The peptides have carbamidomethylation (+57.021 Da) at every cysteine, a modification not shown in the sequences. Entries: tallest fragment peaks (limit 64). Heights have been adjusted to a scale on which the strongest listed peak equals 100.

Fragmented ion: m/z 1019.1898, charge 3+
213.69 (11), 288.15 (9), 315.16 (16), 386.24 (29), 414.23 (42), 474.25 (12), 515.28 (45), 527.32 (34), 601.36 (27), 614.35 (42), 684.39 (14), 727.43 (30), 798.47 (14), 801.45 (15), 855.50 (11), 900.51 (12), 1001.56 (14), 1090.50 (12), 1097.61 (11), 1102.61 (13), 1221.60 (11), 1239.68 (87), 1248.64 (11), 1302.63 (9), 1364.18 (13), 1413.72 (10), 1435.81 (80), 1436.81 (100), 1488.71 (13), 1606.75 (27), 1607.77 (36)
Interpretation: TVKGEVIASTFDRPAEDHTTVAELAIER
Estimated confidence: 90%
Mods: none; Molecular formula: C132H215N37O46; Monoisotopic mass: 3054.5622 Da; Error: -4.8 ppm; Cleavages seen: 13 of 27; Residues whose order the peaks leave open: T1-K3, S9-D12, R13-D17, A22-E23, L24-R28
Fragment annotation:
m/z 315.16: KGE internal
m/z 386.24: b4
m/z 414.23: VKGE internal
m/z 515.28: b5
m/z 601.36: y5
m/z 614.35: b6
m/z 727.43: b7
m/z 798.47: b8
m/z 801.45: y7
m/z 900.51: y8
m/z 1001.56: y9
m/z 1102.61: y10
m/z 1221.60: y22^2
m/z 1239.68: y11
m/z 1248.64: b12
m/z 1364.18: y25^2

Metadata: Organism: Microbacterium sp. Conditions of this sample: strain: HG3. The digestion used trypsin. MS used: Q Exactive HF.